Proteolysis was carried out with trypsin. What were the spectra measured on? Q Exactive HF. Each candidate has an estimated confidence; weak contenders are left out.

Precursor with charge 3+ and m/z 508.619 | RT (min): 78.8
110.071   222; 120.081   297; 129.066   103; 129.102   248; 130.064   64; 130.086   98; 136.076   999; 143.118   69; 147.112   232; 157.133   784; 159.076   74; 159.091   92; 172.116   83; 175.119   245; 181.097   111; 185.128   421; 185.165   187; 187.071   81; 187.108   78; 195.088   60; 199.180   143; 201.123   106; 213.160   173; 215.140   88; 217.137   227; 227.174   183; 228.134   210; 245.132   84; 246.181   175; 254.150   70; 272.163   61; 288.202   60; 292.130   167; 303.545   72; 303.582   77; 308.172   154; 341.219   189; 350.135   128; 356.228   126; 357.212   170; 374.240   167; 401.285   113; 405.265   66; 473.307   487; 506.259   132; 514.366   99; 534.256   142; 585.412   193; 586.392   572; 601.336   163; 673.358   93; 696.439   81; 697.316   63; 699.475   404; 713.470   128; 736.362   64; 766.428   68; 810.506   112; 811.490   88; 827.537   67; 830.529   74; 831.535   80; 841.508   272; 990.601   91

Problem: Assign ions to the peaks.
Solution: 136.076 -> imm Y, 157.133 -> a2, 586.392 -> y5, 473.307 -> y4, 185.128 -> b2, 699.475 -> y6, 129.102 -> y1-H2O, 147.112 -> y1, 228.134 -> VQ internal, 341.219 -> LVQ internal, 185.165 -> LV-CO internal, 227.174 -> LL internal, 246.181 -> y2, 213.160 -> LV internal, 357.212 -> y3-NH3, 374.240 -> y3, 292.130 -> YQ internal, 199.180 -> LL-CO internal, 534.256 -> b5, 506.259 -> a5, 350.135 -> EGY internal, 356.228 -> y3-H2O, 810.506 -> y7-NH3, 130.086 -> y1-NH3, 990.601 -> y8, 187.071 -> EG internal, 159.076 -> EG-CO internal, 827.537 -> y7, 697.316 -> b6

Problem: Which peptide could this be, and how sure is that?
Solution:
1. ALEGYYQLLVQVK (prob. 99%)